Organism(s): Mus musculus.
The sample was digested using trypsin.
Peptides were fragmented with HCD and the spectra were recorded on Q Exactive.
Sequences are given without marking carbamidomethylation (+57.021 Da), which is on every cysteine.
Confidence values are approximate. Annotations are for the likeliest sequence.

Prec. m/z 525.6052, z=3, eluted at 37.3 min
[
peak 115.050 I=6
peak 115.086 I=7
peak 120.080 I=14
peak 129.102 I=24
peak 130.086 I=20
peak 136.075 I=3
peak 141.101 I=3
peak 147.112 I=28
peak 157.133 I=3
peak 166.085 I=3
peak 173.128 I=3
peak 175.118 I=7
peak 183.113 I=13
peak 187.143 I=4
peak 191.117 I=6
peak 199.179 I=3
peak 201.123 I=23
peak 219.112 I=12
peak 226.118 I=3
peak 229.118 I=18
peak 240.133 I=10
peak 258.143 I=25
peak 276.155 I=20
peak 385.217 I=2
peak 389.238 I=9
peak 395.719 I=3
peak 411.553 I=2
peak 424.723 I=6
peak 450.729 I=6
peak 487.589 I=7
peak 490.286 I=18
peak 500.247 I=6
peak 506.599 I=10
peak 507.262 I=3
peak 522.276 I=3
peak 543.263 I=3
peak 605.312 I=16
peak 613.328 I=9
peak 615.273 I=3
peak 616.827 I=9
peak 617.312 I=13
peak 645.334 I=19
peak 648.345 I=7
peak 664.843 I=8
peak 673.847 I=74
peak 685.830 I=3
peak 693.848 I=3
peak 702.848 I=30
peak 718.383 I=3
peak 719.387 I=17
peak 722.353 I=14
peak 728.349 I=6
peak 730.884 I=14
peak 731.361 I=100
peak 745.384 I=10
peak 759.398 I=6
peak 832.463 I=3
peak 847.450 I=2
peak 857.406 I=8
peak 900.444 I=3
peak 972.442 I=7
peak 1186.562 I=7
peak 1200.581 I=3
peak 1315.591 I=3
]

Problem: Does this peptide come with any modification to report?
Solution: Yes, list a diglycine remnant of ubiquitin on K7.

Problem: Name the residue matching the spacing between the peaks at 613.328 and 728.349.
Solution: The interval measures 115.021 and matches aspartate (D), residue mass 115.027.

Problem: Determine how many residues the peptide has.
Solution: 12 residues in total.

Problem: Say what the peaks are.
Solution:
y1: 147.112
y2: 276.155
y3: 389.238
y4: 490.286
y5: 605.312
y6: 847.450
y9^2+: 617.312
y10^2+: 673.847
y11^2+: 731.361
b2: 229.118
b5: 613.328
b6: 728.349
b8^2+: 543.263
b9: 1186.562
y1-18: 129.102
y1-17: 130.086
y2-18: 258.143
y10-18^2+: 664.843
y11-18^2+: 722.353
a2: 201.123
internal DLR: 385.217
internal DLRD: 500.247

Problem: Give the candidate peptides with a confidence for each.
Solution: {"LDLRDDK(+114.04)DTIEK": 0.99}

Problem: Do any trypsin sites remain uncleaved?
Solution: 1, located after R4.